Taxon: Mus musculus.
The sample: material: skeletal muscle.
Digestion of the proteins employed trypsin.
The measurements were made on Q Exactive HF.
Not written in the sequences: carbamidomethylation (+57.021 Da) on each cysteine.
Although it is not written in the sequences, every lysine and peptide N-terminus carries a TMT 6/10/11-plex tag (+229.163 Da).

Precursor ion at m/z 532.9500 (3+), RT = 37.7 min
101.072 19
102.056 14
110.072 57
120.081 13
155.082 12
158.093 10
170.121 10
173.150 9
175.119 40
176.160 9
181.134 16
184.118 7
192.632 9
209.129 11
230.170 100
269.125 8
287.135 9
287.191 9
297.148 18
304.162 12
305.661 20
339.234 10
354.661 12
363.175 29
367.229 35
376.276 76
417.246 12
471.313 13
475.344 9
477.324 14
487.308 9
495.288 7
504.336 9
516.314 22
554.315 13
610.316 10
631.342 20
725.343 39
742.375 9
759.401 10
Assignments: 101.072 (imm(Q)); 102.056 (imm(E)); 110.072 (imm(H)); 158.093 (y_1-NH3); 175.119 (y_1); 184.118 (b_1^2+); 209.129 (y_3^2+); 230.170 (intact tag); 287.135 (y_2-NH3); 297.148 (b_3-NH3^2+); 304.162 (y_2); 305.661 (b_3^2+); 339.234 (a_1); 354.661 (b_4-NH3^2+); 363.175 (b_4^2+); 367.229 (b_1); 417.246 (y_3); 495.288 (b_2); 516.314 (y_4); 610.316 (b_3); 631.342 (y_5); 725.343 (b_4); 742.375 (y_6-NH3); 759.401 (y_6)
Proposed sequence: HQDDLQDVIER - good
Formula: C64[13C]4H110N19[15N]O24
Calculated mass: 1595.8106 Da
Error: +11.0 ppm
Backbone bonds with an ion: 10 of 10
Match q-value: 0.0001
From protein: Deoxyribonuclease TATDN1 (Tatdn1, Q6P8M1)
Position in protein: 28-38
Observed mass: 1595.828 Da
Order not shown by the fragments: none